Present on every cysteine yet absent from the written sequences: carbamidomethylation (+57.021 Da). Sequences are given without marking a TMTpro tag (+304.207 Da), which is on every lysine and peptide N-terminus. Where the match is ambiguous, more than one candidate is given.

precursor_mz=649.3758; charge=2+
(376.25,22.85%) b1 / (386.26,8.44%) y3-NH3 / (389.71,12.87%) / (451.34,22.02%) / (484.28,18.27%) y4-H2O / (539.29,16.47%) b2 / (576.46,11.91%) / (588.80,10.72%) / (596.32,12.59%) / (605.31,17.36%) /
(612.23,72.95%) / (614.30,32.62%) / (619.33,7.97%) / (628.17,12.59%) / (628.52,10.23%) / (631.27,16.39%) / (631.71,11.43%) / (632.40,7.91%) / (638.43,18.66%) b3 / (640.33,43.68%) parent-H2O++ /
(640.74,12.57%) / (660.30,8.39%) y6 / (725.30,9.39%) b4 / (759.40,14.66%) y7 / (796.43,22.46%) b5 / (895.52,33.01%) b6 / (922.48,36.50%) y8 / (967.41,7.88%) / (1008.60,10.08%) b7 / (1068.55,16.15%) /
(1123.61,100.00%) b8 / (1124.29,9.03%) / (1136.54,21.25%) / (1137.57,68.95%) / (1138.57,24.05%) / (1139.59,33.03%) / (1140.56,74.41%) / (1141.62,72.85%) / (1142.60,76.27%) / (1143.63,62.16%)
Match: AYVSAVLDR
Conf.: 0.99
Modified residues: only the fixed ones | Formula: C52[13C]7H97N13[15N]2O17 | Monoisotopic mass: 1296.7362 Da | Precursor mass error: +0.6 ppm | Bonds covered: 8 of 8 | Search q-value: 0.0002 | Neutral mass: 1296.737 Da | Order not fixed by the main ion series: none

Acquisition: Species of origin: Streptomyces formicae. Sample conditions: material: whole-cell biomass; medium: SFM agar; time: 5 days growth. Proteolysis: trypsin. Spectra were acquired by CID fragmentation; the instrument was Orbitrap Eclipse. Fragment tolerance: 0.5 m/z.